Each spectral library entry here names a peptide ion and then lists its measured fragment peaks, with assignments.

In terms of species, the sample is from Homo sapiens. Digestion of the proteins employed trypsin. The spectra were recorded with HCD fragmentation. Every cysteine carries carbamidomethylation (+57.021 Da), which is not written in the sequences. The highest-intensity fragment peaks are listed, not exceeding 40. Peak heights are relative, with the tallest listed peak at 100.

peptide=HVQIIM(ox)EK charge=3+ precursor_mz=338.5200
110.072; 17 "imm(H)"
129.103; 15 "y1-H2O"
130.087; 10 "y1-NH3"
136.077; 3
147.113; 14 "y1"
164.119; 3
169.135; 8
175.120; 4
180.103; 8
185.093; 3
197.129; 8
209.141; 22 "a2"
217.133; 11
225.646; 6
237.136; 48 "b2"
249.092; 7 "internal M(ox)E-CO"
254.162; 9
258.145; 14 "y2-H2O"
259.076; 3 "internal M(ox)E-H2O"
261.128; 3 "internal IM(ox)"
276.157; 10 "y2"
277.087; 3 "internal M(ox)E"
286.141; 2
288.147; 7
298.176; 3
321.154; 3
330.156; 11
332.169; 3
347.184; 100 "b3-H2O"
359.194; 25 "y3-CH4SO"
365.195; 58 "b3"
423.192; 54 "y3"
425.191; 3
433.256; 7
450.285; 10 "a4"
461.255; 16 "b4-NH3"
472.279; 23 "y4-CH4SO"
478.280; 29 "b4"
482.312; 12
536.278; 32 "y4"
Estimated probability: 90%

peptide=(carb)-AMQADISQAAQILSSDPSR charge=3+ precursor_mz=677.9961
200.102; 15 "internal QA"
201.123; 7 "internal IS"
203.084; 7
216.096; 7 "internal SQ"
246.090; 21 "b2"
260.106; 21 "internal MQ"
263.114; 10
263.141; 9
285.156; 11
302.237; 15
315.129; 8 "internal QAD"
331.143; 13 "internal MQA"
359.203; 81 "y3"
374.148; 23 "b3"
383.252; 8
445.186; 16 "b4"
446.170; 9 "internal MQAD"
458.711; 9
474.229; 10 "y4"
508.304; 8
560.210; 19 "b5"
561.263; 23 "y5"
630.286; 8 "y6-H2O"
648.293; 96 "y6"
657.911; 9
664.906; 7
673.297; 11 "b6"
720.444; 15
761.377; 100 "y7"
785.380; 9
834.426; 10
874.461; 43 "y8"
916.406; 7
959.419; 14 "b9"
975.630; 12
1002.518; 27 "y9"
1073.556; 20 "y10"
1144.594; 16 "y11"
1226.684; 12
1359.679; 8 "y13"
Estimated probability: 99%

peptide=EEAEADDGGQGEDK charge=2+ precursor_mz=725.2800
102.055; 24 "a1"
129.102; 5 "y1-H2O"
147.112; 6 "y1"
173.092; 23 "internal EA-CO"
183.076; 7 "internal EA-H2O"
195.076; 6
201.086; 65 "internal EA"
213.087; 12
231.097; 34 "a2"
241.081; 36 "b2-H2O"
244.128; 7 "y2-H2O"
259.092; 41 "b2"
262.139; 28 "y2"
272.123; 19 "internal AEA"
284.123; 22
294.180; 13
312.118; 49 "b3-H2O"
330.128; 14 "b3"
395.227; 6
413.166; 6
414.198; 5
441.160; 16 "b4-H2O"
448.203; 36 "y4"
482.258; 6
493.264; 6
544.199; 6
553.296; 4
576.261; 5 "y5"
633.283; 13 "y6"
690.304; 65 "y7"
707.368; 4
712.752; 4
805.329; 61 "y8"
902.348; 4 "y9-H2O"
920.356; 79 "y9"
973.381; 6 "y10-H2O"
991.393; 100 "y10"
1102.418; 12 "y11-H2O"
1120.432; 29 "y11"
1191.470; 40 "y12"
Estimated probability: 99%

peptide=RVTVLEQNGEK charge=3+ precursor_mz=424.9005
101.071; 8 "imm(Q)"
102.055; 20 "imm(E)"
110.071; 7
120.044; 7
129.102; 15 "y1-H2O"
130.086; 8 "y1-NH3"
136.075; 10
137.116; 8
147.112; 13 "y1"
163.086; 7
174.055; 30
199.180; 10
221.128; 7
303.177; 7
333.176; 14 "y3"
339.213; 11 "b3-H2O"
357.223; 34 "b3"
380.237; 12
384.270; 10
411.160; 9
412.265; 17
428.297; 61 "a4"
430.192; 8 "y4-NH3"
447.218; 19 "y4"
456.291; 100 "b4"
541.380; 22 "a5"
546.262; 19
557.267; 10 "y5-H2O"
558.250; 24 "y5-NH3"
569.375; 38 "b5"
575.276; 14 "y5"
623.321; 12
659.345; 35
667.323; 10
669.277; 10
686.308; 22 "y6-H2O"
698.416; 10 "b6"
704.319; 34 "y6"
714.351; 9
817.401; 9 "y7"
Estimated probability: 99%

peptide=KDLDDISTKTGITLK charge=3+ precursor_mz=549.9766
120.081; 8
129.102; 100 "y1-H2O"
130.087; 18 "y1-NH3"
133.086; 11
136.076; 13
147.113; 34 "y1"
157.134; 22
175.120; 10
185.129; 17
201.124; 15 "internal IS"
209.689; 11
229.118; 10 "internal DL"
254.149; 8
260.196; 9 "y2"
344.145; 8 "internal DLD"
361.245; 8 "y3"
459.176; 10 "internal DLDD"
474.792; 13 "y9^2+"
497.260; 8
531.337; 32 "y10^2+"
541.277; 11
541.797; 7
544.303; 54 "parent-NH3^3+"
545.265; 20
547.283; 23
570.237; 11 "b5-NH3"
587.266; 22 "b5"
625.278; 11
625.785; 21
632.399; 31 "y6"
646.362; 11 "y12^2+"
660.367; 8
700.346; 9 "b6"
702.900; 19 "y13^2+"
760.404; 34 "y14^2+"
760.917; 35
775.394; 9
948.578; 13 "y9"
1088.520; 7
1089.521; 10
Estimated probability: 99%